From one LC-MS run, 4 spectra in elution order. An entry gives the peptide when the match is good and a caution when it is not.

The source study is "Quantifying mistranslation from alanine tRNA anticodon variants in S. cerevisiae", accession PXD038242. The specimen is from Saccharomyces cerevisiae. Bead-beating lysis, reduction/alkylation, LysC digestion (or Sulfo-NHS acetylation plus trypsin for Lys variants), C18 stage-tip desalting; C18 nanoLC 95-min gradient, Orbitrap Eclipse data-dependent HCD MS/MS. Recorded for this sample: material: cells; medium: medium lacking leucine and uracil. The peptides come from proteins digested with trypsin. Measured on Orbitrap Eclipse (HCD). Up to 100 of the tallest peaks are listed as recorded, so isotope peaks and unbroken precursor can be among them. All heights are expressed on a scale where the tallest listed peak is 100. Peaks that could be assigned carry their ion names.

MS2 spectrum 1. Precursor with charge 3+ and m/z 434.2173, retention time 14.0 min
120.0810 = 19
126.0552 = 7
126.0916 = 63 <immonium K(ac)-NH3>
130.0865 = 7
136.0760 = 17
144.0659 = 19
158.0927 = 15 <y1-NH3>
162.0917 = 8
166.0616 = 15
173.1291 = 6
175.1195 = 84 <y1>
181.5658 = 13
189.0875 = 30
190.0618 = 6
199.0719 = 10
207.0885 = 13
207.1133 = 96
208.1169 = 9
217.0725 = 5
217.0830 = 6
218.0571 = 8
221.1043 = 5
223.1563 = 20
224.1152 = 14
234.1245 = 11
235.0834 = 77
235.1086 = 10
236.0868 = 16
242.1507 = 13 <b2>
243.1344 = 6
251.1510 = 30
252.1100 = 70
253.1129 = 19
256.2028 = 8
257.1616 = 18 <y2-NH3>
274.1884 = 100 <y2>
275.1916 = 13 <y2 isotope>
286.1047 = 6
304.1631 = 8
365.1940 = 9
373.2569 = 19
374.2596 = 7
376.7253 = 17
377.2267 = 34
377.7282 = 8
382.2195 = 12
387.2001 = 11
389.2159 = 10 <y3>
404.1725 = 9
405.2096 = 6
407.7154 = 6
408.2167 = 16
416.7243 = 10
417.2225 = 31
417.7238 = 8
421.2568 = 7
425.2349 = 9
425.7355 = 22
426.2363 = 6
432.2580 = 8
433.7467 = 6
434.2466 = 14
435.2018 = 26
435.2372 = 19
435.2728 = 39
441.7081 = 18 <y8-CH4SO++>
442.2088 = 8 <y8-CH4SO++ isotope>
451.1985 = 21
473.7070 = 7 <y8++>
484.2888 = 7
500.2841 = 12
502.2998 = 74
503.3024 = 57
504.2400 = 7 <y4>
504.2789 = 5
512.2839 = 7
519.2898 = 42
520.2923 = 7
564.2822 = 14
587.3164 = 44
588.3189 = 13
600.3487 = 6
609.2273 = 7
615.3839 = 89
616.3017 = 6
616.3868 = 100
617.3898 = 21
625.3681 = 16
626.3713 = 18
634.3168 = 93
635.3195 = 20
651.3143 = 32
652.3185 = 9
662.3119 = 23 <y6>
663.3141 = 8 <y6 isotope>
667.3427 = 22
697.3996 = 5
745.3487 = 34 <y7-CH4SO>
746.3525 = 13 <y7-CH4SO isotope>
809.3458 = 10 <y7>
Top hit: AK[Acetyl]LHM[Oxidation]GTDDVR
Assignment confidence: 0.98
Chemical formula: C53H89N17O19S | Bond coverage: 8 of 10 | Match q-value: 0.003 | Organism: Saccharomyces cerevisiae

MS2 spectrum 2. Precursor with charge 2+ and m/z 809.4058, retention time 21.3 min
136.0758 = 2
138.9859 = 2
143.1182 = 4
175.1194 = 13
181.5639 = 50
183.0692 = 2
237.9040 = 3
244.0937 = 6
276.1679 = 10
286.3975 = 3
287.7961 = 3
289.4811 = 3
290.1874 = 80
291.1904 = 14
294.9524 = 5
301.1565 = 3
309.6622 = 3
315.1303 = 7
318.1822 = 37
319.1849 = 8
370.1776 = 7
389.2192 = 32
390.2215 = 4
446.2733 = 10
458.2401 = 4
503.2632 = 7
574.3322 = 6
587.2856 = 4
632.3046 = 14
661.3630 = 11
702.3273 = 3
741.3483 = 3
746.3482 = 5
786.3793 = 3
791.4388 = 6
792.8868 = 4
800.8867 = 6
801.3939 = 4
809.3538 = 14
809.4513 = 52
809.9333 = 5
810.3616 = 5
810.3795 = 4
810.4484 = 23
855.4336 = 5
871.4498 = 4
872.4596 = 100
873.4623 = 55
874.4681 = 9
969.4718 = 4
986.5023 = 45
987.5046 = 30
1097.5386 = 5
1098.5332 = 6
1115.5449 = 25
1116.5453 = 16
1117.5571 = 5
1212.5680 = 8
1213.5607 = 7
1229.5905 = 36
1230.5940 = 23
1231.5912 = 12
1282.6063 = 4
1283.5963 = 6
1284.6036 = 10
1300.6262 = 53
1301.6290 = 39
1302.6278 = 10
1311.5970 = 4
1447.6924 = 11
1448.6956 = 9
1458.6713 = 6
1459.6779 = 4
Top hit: none found

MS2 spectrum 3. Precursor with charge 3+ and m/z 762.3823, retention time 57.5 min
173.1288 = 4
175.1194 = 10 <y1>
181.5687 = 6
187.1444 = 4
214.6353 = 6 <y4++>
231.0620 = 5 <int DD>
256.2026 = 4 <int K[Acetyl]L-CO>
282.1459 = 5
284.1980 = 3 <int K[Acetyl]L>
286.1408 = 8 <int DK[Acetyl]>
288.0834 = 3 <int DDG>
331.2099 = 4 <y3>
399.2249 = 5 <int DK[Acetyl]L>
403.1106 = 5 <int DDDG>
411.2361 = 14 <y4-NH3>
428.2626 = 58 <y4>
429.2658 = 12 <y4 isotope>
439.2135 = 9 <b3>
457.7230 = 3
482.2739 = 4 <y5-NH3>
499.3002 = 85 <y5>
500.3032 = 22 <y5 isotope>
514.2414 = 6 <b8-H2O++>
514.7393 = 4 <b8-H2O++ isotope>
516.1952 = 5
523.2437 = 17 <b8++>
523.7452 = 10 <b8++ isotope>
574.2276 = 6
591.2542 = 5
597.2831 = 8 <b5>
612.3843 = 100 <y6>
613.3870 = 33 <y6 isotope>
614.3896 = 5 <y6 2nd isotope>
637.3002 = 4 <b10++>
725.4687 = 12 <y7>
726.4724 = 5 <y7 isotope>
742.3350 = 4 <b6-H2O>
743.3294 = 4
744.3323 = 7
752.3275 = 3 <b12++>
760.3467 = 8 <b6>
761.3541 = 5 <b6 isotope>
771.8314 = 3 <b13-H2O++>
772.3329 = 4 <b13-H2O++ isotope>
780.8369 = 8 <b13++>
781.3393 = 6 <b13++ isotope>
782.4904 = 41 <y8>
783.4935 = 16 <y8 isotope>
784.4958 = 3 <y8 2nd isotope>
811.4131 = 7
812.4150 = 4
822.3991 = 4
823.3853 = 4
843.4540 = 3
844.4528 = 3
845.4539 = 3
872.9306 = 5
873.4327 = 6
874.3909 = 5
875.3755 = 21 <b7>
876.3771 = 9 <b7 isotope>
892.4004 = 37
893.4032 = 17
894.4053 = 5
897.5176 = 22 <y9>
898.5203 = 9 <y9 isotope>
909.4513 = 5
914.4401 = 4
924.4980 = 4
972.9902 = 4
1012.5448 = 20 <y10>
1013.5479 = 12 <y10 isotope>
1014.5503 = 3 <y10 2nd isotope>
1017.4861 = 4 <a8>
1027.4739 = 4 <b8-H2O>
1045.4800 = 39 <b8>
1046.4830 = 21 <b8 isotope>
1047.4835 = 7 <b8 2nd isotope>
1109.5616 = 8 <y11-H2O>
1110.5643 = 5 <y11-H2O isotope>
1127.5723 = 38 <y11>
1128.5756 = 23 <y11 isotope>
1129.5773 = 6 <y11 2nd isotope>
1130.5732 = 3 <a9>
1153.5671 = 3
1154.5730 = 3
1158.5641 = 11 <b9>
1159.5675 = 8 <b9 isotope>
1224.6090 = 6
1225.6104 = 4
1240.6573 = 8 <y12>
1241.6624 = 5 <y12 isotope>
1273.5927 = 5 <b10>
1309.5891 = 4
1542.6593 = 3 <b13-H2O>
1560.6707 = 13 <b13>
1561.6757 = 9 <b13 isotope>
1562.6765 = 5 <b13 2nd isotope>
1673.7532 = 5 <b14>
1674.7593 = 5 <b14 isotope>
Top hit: MK[Acetyl]HGTYDK[Acetyl]LDDDGLIAPGVR
Assignment confidence: 0.90
Chemical formula: C99H157N27O33S | Bond coverage: 15 of 19 | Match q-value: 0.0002 | Organism: Saccharomyces cerevisiae

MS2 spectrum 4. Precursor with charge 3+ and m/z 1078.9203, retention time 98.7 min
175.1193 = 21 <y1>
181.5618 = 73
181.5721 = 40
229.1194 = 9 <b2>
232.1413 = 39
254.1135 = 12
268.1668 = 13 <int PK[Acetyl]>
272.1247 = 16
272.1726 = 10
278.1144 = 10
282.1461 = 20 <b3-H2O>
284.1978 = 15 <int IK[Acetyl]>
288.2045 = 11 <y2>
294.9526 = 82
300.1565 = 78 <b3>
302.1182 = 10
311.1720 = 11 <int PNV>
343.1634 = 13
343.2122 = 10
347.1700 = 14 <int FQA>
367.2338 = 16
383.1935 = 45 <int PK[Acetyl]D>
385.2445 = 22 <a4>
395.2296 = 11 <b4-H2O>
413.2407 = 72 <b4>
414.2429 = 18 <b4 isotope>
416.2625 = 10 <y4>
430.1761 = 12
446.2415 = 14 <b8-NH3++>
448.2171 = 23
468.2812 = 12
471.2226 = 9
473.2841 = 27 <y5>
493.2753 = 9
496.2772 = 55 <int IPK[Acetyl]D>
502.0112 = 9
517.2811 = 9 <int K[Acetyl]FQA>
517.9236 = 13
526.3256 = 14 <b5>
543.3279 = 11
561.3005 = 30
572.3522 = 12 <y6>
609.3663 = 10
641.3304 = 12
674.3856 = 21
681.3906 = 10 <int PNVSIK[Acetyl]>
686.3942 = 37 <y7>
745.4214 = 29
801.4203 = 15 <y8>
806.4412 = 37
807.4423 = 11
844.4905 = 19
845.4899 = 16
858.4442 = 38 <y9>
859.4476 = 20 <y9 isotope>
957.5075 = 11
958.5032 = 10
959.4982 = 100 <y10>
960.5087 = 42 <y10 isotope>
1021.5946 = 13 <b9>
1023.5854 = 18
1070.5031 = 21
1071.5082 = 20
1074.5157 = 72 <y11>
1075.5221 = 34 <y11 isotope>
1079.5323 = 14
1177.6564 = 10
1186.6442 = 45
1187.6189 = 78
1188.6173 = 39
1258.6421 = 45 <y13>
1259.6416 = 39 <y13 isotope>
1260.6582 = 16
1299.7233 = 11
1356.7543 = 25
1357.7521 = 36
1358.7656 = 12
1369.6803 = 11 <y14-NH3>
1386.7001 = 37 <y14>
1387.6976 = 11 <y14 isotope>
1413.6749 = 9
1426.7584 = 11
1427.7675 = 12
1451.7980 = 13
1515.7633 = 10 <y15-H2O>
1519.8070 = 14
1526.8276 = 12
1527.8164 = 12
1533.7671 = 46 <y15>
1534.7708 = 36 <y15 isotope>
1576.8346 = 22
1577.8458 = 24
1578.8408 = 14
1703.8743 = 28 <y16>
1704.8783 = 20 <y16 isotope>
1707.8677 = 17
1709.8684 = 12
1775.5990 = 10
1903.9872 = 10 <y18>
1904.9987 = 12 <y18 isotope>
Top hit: EVAIIPK[Acetyl]DLPNVSIK[Acetyl]FQALDTGDNVGGALR
Assignment confidence: 0.90
Chemical formula: C144H236N38O46 | Bond coverage: 20 of 29 | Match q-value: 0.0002 | Organism: Saccharomyces cerevisiae